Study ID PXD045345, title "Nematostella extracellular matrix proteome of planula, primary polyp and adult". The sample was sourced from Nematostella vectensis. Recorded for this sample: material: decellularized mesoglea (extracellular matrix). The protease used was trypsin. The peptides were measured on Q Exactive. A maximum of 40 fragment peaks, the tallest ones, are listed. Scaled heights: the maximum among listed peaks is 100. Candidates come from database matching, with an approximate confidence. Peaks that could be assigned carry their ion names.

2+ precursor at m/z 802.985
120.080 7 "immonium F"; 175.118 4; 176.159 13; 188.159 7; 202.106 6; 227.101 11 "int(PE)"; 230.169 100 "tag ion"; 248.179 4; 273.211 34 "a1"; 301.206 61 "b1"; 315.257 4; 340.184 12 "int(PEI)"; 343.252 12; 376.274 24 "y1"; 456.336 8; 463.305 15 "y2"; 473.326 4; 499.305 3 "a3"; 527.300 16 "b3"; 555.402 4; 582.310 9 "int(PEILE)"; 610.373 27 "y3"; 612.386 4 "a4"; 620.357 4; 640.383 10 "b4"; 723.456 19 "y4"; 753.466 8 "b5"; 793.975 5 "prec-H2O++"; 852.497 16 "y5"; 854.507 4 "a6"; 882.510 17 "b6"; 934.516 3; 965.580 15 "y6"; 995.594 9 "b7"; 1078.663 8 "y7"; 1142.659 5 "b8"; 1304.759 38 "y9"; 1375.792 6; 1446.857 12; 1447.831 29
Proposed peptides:
* (tmt)-APEILEIFSK(tmt) (confidence 99%)
Molecular formula: C70[13C]8H127N13[15N]2O20
Intensity explained: 80%
Cleavages seen: 8 of 9
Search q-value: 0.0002